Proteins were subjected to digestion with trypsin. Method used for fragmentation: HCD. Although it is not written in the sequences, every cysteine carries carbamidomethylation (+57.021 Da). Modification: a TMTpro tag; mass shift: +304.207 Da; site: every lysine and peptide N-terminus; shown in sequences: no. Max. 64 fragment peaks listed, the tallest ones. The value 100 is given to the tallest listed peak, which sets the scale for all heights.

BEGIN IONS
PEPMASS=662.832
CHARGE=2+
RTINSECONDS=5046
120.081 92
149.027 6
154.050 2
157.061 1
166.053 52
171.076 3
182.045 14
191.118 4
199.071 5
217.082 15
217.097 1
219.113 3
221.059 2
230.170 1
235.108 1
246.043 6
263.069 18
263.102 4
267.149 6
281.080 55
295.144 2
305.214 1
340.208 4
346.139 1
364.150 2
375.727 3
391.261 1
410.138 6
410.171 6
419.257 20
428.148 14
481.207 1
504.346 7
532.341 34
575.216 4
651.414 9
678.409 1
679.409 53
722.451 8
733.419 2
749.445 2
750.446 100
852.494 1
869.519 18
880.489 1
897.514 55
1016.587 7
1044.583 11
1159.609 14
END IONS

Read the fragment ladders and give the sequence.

The precursor's neutral mass is 1323.649 Da, given m/z 662.832 and charge 2+.

Take water plus a proton (19.018) as the start and read the y series from the C-terminus:
y1 166.053: +147.035 = M(+15.99)
y2 281.080: +115.027 = D
y3 428.148: +147.068 = F
y4 575.216: +147.068 = F
How far from the last y ion to MH+? 749.44 = a stretch of undetermined residues

Take a proton (1.007) as the start and read the b series from the N-terminus:
b1 419.257: +418.250 = N with the terminal +304.21
b2 532.341: +113.084 = L/I
b3 679.409: +147.068 = F
b4 750.446: +71.037 = A
b5 897.514: +147.068 = F
b6 1044.583: +147.069 = F
b7 1159.609: +115.026 = D
MH+ less water exceeds the last b ion by 147.04, corresponding to M(+15.99)

Calculated mass 1323.649 Da; matched peptide NLFAFFDM[Oxidation]. The ladders do not distinguish L from I.

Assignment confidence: 99%
Fragment ions: b4 at 750.446, imm(F) at 120.081, b5 at 897.514, y2 at 281.080, b3 at 679.409, y1 at 166.053, b2 at 532.341, b1 at 419.257, y2-H2O at 263.069, a5 at 869.519, y2-CH4SO at 217.082, y3 at 428.148, b7 at 1159.609, b6 at 1044.583, a3 at 651.414, a4 at 722.451, a6 at 1016.587, a2 at 504.346, int(FF-CO) at 267.149, int(FFD) at 410.171, y3-H2O at 410.138, int(FD) at 263.102, int(FA-CO) at 191.118, y4 at 575.216, int(FA) at 219.113, int(FF) at 295.144, y3-CH4SO at 364.150, b4-NH3 at 733.419, int(FD-CO) at 235.108, a1 at 391.261, b5-NH3 at 880.489, int(AFFD) at 481.207, tag ion at 305.214